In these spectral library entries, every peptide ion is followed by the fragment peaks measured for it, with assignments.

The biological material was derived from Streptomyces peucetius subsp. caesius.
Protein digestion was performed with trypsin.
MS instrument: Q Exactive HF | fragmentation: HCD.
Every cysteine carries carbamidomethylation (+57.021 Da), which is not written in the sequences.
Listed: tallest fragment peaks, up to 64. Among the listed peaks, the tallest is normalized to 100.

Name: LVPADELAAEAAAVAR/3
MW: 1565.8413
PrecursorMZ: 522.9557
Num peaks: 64
110.071 21
115.087 18
120.081 22
141.102 30
143.082 15
155.118 21
158.092 13 y1-NH3
166.061 17
169.098 24
169.133 11
173.092 11
173.129 16
175.119 70 y1
183.113 24
185.165 100 a2
197.128 10
199.181 37
200.140 58
201.087 21
207.124 12
213.160 26 b2
227.175 21
228.134 10
229.129 10 y2-NH3
235.120 76
242.149 8 internal-AAV
246.156 24 y2
251.150 10
272.122 9 internal-AAE
284.124 58 internal-PAD
345.225 36 y3
348.202 11
358.161 11 internal-DEL
385.170 11
401.287 13
413.166 47 internal-PADE
416.262 76 y4
435.269 15
487.300 75 y5
498.253 14
526.249 22 internal-PADEL
558.337 84 y6
569.293 10
571.803 29
577.338 9
577.840 18
597.289 27 internal-PADELA
607.320 9
613.357 12
668.325 22
669.377 12
669.901 50
687.381 42 y7
708.357 11
758.413 44 y8
795.400 65
797.369 18
829.452 36 y9
908.481 56
909.496 15
942.532 13 y10
1045.536 10
1142.583 13
1186.598 14 y12
Certainty: firm, 99%

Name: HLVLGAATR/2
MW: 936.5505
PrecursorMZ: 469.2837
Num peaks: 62
69.835 1
70.066 9
72.081 6 imm. V
74.061 3 imm. T
76.377 2
83.060 2
84.045 4
84.081 5
86.097 14 imm. L/I
93.045 2
98.858 1
102.055 2
110.072 100 imm. H
112.087 3 imm. R-NH3
115.087 2
120.081 3
129.102 9
130.087 3
131.081 1
134.045 1
136.075 4
138.066 10
147.113 3
157.110 1 y1-H2O
158.092 4 y1-NH3
159.076 2
166.061 2
173.093 2 internal-AT
173.128 3
175.119 14 y1
177.102 2
178.133 11
185.092 2
185.165 4 internal-LV-CO
199.071 2
206.129 5
213.159 3 internal-LV
223.130 3
223.155 75 a2
223.175 1
234.124 2
251.150 73 b2
259.141 3 y2-NH3
272.171 2
301.513 5
313.186 2 internal-LGAA
330.177 3 y3-NH3
332.208 27 b3-H2O
343.424 1
350.220 11 b3
418.246 2 y4
460.278 3 parent-H2O++
463.301 2 b4
475.263 20 y5
525.195 2
571.324 2 y6-NH3
587.812 2
588.244 2
588.347 28 y6
687.415 64 y7
687.551 2
800.497 18 y8
Certainty: firm, 99%

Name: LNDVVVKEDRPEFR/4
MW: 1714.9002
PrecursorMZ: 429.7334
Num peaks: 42
129.103 36
146.464 8
155.119 9
171.149 21 internal-VV-CO
175.119 31 y1
183.113 14
185.165 52
187.108 47 internal-DV-CO
191.966 9
199.144 20 internal-VV
202.082 22 internal-ND-CO
211.107 12 b2-NH3
212.070 11
215.103 25 internal-DV
225.786 20
225.809 14
230.077 61 internal-ND
284.126 15
301.508 16
305.160 11 y2-NH3
322.188 78 y2
329.146 28 internal-NDV
352.695 35 y5++
410.211 31 y6++
452.380 10
458.586 18 y11+++
474.729 16 y7++
475.233 17 y7++ 13C
530.265 16 y4-H2O
538.778 48 y8++
548.286 25 y4
571.302 10
579.797 11 y9-NH3++
588.312 61 y9++
629.332 13 y10-NH3++
637.846 100 y10++
648.357 66
687.384 24 y11++
704.387 11 y5
745.390 18
747.422 15
975.130 10
Certainty: firm, 99%